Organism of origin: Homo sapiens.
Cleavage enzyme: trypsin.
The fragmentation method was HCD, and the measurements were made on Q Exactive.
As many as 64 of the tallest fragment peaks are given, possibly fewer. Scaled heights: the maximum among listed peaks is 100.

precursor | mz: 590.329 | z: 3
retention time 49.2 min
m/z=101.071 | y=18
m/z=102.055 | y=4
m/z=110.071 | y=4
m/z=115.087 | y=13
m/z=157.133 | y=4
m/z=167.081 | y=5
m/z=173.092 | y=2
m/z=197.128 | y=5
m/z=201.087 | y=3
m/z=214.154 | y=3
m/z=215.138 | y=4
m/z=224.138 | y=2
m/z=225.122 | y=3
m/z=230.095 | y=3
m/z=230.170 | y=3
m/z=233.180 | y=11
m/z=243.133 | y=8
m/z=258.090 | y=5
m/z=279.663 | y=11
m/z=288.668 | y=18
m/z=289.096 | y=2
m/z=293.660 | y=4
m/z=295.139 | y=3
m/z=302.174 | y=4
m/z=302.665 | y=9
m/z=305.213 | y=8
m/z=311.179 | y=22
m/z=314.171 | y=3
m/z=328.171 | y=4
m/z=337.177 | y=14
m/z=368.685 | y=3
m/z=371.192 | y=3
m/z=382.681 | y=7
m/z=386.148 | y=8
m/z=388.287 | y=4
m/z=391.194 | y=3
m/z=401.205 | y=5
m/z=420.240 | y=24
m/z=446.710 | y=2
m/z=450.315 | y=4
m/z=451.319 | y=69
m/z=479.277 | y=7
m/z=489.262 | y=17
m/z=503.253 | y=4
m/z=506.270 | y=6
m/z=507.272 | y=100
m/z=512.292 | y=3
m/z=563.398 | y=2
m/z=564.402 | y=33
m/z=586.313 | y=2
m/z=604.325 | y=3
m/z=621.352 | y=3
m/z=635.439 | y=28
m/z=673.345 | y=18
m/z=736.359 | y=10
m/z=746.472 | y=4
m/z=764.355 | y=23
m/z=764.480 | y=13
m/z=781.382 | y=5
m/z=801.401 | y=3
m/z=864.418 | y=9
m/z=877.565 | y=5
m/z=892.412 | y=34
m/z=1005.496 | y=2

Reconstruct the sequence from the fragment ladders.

The 3+ precursor at m/z 590.329 corresponds to a neutral mass of 1767.965 Da.

The y-ion series, read from the C-terminus, with a start of 19.018 (water plus a proton):
y1 451.319: +432.301 = K(+304.21)
y2 564.402: +113.083 = L/I
y3 635.439: +71.037 = A
y4 764.480: +129.041 = E
y5 877.565: +113.085 = L/I
From the final y ion to the full peptide (MH+): 891.41 = residues left unassigned

b series, N-terminal end first, starting from the mass of a proton (1.007):
b1 420.240: +419.233 = D with the terminal +304.21
b2 507.272: +87.032 = S
b3 604.325: +97.053 = P
b4 764.355: +160.030 = C(+57.02)
b5 892.412: +128.057 = Q
b6 1005.496: +113.084 = L/I

(tmtpro)-DSPC(cam)QLEALK(tmtpro), calculated mass 1767.969 Da, is the peptide that was matched. Telling L from I takes more than these masses.

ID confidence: firm, 99%
Fragment ions: imm Q = 101.071, imm E = 102.055, internal EA-CO = 173.092, internal EA = 201.087, internal LE-CO = 215.138, internal LE-H2O = 225.122, internal PC(cam)-CO = 230.095, internal LE = 243.133, internal PC(cam) = 258.090, internal C(cam)Q = 289.096, tag ion = 305.213, internal LEA = 314.171, internal QLE = 371.192, internal PC(cam)Q = 386.148, b1 = 420.240, y1 = 451.319, a2 = 479.277, b2-H2O = 489.262, b2 = 507.272, y2 = 564.402, b3-H2O = 586.313, b3 = 604.325, y3 = 635.439, a4 = 736.359, y4-H2O = 746.472, b4 = 764.355, y4 = 764.480, a5 = 864.418, y5 = 877.565, b5 = 892.412, b6 = 1005.496